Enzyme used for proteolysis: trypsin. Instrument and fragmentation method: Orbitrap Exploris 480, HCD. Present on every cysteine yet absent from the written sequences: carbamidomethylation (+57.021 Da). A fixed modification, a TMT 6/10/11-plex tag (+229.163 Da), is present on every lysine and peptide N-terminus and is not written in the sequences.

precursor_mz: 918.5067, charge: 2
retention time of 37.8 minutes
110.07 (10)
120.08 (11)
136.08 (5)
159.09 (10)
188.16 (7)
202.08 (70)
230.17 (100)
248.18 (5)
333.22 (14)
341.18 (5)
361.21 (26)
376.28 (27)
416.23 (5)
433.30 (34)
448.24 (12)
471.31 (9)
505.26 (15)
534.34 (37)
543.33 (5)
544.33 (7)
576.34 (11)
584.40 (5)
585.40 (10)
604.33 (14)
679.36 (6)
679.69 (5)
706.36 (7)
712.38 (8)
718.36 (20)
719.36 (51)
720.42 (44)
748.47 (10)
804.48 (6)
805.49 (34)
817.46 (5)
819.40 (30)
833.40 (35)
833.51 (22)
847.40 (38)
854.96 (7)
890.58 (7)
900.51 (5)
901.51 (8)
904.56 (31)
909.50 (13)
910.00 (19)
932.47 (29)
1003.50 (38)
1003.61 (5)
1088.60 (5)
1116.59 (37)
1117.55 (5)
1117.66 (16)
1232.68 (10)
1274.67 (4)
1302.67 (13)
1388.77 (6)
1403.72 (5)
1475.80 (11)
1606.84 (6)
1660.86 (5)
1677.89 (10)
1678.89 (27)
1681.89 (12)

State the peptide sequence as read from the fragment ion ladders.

The 2+ precursor at m/z 918.5067 corresponds to a neutral mass of 1834.999 Da.

We read the y series from the C-terminus, starting from water plus a proton (19.018):
y1 376.28: +357.26 = K(+229.16)
y2 433.30: +57.02 = G
y3 534.34: +101.04 = T
y4 720.42: +186.08 = W
y5 833.51: +113.09 = L/I
y7 1003.61: +170.10 = maybe A + V, or G + L/I; order not shown
y8 1117.66: +114.05 = N
y9 1232.68: +115.02 = perhaps D
y? 1388.77: +156.09 = maybe R, or G + V; order not shown
y? 1475.80: +87.03 = S
From the end of the y ladder to the whole peptide (MH+): 360.21 = M with the terminal +229.16

The b series goes from the N-terminus, and its starting value is a proton (1.007):
b1 361.21: +360.20 = M with the terminal +229.16
b2 448.24: +87.03 = S
b3 505.26: +57.02 = G
b4 604.33: +99.07 = V
b5 719.36: +115.03 = perhaps D
b6 833.40: +114.04 = N
b7 932.47: +99.07 = V
b8 1003.50: +71.03 = A
b9 1116.59: +113.09 = L/I
b10 1302.67: +186.08 = W
b11 1403.72: +101.05 = T
Step from the last b ion to MH+ less water: 414.28 = maybe G + K(+229.16); order not shown

The steps fix MSGV[115.03 Da]NVALWTGK, where a mass stands for residues that they leave open. L is written for L/I.

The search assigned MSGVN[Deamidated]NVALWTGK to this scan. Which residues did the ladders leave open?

N[Deamidated] accounts for the 115.03 gap (calc. 115.027).
Peptide mass: 1835.002 Da (calculated).

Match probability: 99%
Labelled peaks:
376.28	y1
433.30	y2
534.34	y3
720.42	y4
833.51	y5
1003.61	y7
1117.66	y8
1232.68	y9
1388.77	y11
1475.80	y12
361.21	b1
448.24	b2
505.26	b3
604.33	b4
719.36	b5
833.40	b6
932.47	b7
1003.50	b8
1116.59	b9
1302.67	b10
1403.72	b11
333.22	a1
576.34	a4
1088.60	a9
1274.67	a10
909.50	precursor-H2O++
910.00	precursor-NH3++
159.09	imm. W
230.17	intact tag